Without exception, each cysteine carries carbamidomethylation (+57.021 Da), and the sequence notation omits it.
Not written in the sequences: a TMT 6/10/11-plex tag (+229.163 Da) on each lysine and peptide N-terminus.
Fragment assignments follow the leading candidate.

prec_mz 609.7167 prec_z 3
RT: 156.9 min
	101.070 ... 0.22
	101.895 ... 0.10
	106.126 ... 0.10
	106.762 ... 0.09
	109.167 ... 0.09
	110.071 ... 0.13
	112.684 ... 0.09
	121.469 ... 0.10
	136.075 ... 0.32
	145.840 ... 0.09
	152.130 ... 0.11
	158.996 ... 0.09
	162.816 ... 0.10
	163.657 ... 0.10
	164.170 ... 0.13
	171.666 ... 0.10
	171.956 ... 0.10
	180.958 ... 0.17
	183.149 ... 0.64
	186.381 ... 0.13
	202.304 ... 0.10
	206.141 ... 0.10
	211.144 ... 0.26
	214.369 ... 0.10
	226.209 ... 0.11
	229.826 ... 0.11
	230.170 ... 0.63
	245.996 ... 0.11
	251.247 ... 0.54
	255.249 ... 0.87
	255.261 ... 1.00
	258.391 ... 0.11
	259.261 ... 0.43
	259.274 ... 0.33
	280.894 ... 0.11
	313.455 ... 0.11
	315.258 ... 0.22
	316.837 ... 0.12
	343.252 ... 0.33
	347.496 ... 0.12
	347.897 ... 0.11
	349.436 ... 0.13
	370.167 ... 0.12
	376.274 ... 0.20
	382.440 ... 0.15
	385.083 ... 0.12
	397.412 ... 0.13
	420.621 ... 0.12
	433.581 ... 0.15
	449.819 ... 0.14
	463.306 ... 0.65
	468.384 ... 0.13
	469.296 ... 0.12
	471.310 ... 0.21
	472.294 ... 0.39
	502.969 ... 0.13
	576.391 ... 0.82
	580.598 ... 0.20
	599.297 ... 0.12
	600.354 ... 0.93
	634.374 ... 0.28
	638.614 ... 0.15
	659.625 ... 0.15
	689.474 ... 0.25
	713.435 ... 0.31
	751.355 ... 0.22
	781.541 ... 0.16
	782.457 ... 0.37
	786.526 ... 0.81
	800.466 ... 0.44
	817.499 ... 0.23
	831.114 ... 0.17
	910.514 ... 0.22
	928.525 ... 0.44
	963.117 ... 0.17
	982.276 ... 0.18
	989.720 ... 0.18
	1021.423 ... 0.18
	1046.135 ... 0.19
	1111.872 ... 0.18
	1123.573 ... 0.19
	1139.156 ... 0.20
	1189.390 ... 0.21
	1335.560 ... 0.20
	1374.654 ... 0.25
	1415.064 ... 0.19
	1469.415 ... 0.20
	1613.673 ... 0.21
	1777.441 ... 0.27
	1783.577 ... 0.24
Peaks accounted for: {"immonium Q": 101.070, "tag ion": 230.170, "a(1)": 315.258, "b(1)": 343.252, "y(1)": 376.274, "y(2)": 463.306, "b(2)": 472.294, "y(3)": 576.391, "b(3)": 600.354, "y(4)": 689.474, "b(4)": 713.435, "b(5)-H2O": 782.457, "y(5)": 786.526, "b(5)": 800.466, "b(6)-H2O": 910.514, "b(6)": 928.525}
Proposed peptides:
  LEQLSQIPIISK, near certain
Chemical formula: C78[13C]8H149N17[15N]2O23 | Share of listed intensity explained: 34% | Protein match: EF-hand domain-containing protein (MGAL_10B079680, A0A8B6CJY1) | Position in protein: 106-117 | Precursor neutral mass: 1826.128 Da | Residues the ladder does not order: none

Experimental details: The sample was taken from Mytilus galloprovincialis. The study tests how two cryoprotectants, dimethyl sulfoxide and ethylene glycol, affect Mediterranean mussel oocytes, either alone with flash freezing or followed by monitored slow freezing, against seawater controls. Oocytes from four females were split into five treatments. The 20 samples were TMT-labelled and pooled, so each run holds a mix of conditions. Recorded for this sample: material: oocytes; multiplexed conditions: seawater control, DMSO 1.5 M, ethylene glycol 1.5 M, each cryoprotectant with flash freezing or monitored slow freezing; fraction: 7. For digestion, trypsin was used. The instrument in this experiment was LTQ Orbitrap Elite.